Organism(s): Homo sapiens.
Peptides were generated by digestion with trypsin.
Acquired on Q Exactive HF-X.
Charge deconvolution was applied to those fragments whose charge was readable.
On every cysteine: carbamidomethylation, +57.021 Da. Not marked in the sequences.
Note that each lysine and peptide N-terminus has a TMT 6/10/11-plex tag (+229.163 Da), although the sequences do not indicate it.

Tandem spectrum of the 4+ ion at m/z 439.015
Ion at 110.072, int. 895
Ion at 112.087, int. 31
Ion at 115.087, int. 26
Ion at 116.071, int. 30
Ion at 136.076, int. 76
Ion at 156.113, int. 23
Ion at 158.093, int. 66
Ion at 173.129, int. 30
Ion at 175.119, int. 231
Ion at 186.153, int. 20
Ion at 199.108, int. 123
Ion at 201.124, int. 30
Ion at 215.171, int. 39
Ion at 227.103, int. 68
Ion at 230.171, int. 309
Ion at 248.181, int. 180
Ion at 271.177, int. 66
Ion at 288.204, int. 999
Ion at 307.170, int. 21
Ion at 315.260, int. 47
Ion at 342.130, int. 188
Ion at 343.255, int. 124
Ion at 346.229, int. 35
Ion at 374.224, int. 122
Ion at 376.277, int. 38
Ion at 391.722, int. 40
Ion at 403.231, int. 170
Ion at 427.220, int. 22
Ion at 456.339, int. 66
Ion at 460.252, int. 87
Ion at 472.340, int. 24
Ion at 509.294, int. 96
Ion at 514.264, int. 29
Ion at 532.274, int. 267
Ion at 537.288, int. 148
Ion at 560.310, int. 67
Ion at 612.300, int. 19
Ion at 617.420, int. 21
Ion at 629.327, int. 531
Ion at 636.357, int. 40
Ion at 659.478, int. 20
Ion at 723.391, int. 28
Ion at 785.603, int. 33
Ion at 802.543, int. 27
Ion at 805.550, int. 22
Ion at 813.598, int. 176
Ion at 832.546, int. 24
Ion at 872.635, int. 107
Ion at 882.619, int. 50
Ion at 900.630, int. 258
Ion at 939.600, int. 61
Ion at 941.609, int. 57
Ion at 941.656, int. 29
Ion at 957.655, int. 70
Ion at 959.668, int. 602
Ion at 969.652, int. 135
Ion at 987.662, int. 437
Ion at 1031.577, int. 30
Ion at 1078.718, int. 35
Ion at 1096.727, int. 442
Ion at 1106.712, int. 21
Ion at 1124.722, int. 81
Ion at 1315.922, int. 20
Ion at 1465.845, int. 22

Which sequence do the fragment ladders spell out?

Since the precursor at m/z 439.015 has charge 4+, its neutral mass is 1752.031 Da.

In the y series, reading runs from the C-terminus and begins at water plus a proton (19.018):
y1 175.119: +156.101 = R
y2 288.204: +113.085 = L/I
y3 403.231: +115.027 = D
y4 532.274: +129.043 = E
y5 629.327: +97.053 = P
Step from the final y ion to the whole peptide (MH+): 1123.71 = an unassigned stretch

Reading from the N-terminal end, the b series starts at a proton (1.007):
b1 343.255: +342.248 = L/I with the terminal +229.16
b2 456.339: +113.084 = L/I
b3 813.598: +357.259 = K(+229.16)
b4 900.630: +87.032 = S
b5 987.662: +87.032 = S
b6 1124.722: +137.060 = H
b ion 1465.845: +341.123 = an unassigned stretch
Step from the final b ion to the whole peptide (MH+ - H2O): 269.18 = perhaps L/I + R (order unknown)

Answer: the peptide is LLKSSHPEDLR, with calculated mass 1752.030 Da. Note that the steps do not separate L from I.

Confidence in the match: confident, 99%
Peak annotations: imm(H) at 110.072, imm(R-NH3) at 112.087, y1-NH3 at 158.093, y1 at 175.119, internal PE-CO at 199.108, internal PE at 227.103, whole tag at 230.171, y2-NH3 at 271.177, y2 at 288.204, a1 at 315.260, internal PED at 342.130, b1 at 343.255, y3 at 403.231, b2 at 456.339, y4-H2O at 514.264, y4 at 532.274, y5-NH3 at 612.300, y5 at 629.327, a3 at 785.603, b3 at 813.598, a4 at 872.635, b4-H2O at 882.619, b4 at 900.630, a5 at 959.668, b5-H2O at 969.652, b5 at 987.662, a6 at 1096.727, b6-H2O at 1106.712, b6 at 1124.722, b9 at 1465.845